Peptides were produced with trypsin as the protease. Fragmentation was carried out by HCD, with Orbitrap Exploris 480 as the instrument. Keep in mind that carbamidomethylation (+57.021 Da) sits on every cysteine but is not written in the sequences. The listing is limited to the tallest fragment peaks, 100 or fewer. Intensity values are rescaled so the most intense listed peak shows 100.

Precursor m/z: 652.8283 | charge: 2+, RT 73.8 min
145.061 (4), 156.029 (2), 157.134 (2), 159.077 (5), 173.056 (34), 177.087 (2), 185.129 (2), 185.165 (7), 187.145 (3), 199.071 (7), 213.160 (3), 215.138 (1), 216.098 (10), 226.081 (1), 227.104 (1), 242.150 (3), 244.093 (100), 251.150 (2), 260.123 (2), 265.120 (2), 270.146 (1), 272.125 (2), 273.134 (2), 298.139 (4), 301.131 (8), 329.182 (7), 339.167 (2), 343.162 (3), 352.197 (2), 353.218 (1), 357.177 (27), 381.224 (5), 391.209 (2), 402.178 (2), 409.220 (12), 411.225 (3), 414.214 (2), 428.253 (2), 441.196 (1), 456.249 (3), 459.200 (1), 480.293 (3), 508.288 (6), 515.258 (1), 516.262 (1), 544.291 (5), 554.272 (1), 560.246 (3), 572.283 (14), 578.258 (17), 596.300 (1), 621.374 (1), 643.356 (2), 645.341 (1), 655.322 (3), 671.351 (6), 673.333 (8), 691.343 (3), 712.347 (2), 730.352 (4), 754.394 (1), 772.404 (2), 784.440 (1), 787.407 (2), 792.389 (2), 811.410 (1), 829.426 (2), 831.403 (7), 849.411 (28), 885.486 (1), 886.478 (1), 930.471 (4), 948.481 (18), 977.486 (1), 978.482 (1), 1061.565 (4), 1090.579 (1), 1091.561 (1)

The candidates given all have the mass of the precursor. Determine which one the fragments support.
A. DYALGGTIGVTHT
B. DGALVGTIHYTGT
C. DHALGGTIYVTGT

Selected: B, DGALVGTIHYTGT. Matched b and y ions per candidate: 0 for A, 12 for B and 3 for C.

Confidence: firm
Annotated peaks:
m/z 244.093: b3
m/z 173.056: b2
m/z 849.411: y8
m/z 357.177: b4
m/z 948.481: y9
m/z 578.258: y5
m/z 409.220: internal-GTIH
m/z 216.098: a3
m/z 673.333: y6-H2O
m/z 301.131: internal-HY
m/z 185.165: internal-LV-CO
m/z 329.182: a4
m/z 831.403: y8-H2O
m/z 159.077: y2-H2O
m/z 145.061: a2
m/z 930.471: y9-H2O
m/z 1061.565: y10
m/z 187.145: internal-TI-CO
m/z 560.246: y5-H2O
m/z 456.249: b5
m/z 691.343: y6
m/z 213.160: internal-LV
m/z 242.150: internal-GAL
m/z 792.389: y7
m/z 352.197: internal-TIH
m/z 428.253: a5
m/z 251.150: internal-IH
m/z 177.087: y2
m/z 157.134: internal-AL-CO
m/z 402.178: internal-HYT
m/z 339.167: b4-H2O
m/z 414.214: internal-IHY
m/z 185.129: internal-AL
m/z 273.134: internal-HY-CO
m/z 265.120: internal-YT
m/z 260.123: y3-H2O
m/z 459.200: internal-HYTG
m/z 596.300: b7-H2O
m/z 215.138: internal-TI
m/z 226.081: b3-H2O
m/z 515.258: internal-TIHY
m/z 441.196: y4